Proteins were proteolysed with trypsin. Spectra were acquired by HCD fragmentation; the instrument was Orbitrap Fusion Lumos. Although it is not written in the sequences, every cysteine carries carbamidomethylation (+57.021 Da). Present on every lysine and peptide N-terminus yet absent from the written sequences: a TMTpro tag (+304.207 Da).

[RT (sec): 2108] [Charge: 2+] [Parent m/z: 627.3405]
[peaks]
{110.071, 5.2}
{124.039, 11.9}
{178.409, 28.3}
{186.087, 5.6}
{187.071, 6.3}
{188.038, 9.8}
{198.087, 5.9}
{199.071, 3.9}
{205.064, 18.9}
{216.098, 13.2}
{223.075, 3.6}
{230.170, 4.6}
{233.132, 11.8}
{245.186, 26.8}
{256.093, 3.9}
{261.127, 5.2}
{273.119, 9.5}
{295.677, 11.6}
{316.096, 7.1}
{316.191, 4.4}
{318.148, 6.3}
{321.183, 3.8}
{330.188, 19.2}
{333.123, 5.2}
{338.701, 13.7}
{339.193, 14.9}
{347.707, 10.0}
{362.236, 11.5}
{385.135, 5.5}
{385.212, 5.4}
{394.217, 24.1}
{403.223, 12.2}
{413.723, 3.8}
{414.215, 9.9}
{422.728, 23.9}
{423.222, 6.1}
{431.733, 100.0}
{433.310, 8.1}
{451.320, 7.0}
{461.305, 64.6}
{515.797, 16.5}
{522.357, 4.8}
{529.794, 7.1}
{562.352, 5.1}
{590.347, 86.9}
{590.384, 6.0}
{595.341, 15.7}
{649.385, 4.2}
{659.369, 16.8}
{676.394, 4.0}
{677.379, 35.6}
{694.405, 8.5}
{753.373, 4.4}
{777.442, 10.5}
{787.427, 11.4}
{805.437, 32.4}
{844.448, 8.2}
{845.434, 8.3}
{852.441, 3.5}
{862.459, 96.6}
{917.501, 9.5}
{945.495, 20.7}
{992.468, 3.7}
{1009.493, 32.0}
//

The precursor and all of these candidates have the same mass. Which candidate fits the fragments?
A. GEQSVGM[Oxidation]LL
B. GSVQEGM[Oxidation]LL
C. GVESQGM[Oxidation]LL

C; GVESQGM[Oxidation]LL.

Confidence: 99%
Annotation: 186.087 -> internal QG; 198.087 -> internal SQ-H2O; 205.064 -> internal GM[Oxidation]; 216.098 -> internal SQ; 233.132 -> internal M[Oxidation]L-CO; 245.186 -> y2; 261.127 -> internal M[Oxidation]L; 273.119 -> internal SQG; 318.148 -> internal GM[Oxidation]L; 333.123 -> internal QGM[Oxidation]; 362.236 -> b1; 433.310 -> a2; 461.305 -> b2; 562.352 -> a3; 590.347 -> b3; 595.341 -> p-CH4SO++; 649.385 -> a4; 659.369 -> b4-H2O; 677.379 -> b4; 777.442 -> a5; 787.427 -> b5-H2O; 805.437 -> b5; 844.448 -> b6-H2O; 845.434 -> b6-NH3; 862.459 -> b6; 945.495 -> b7-CH4SO; 992.468 -> b7-NH3; 1009.493 -> b7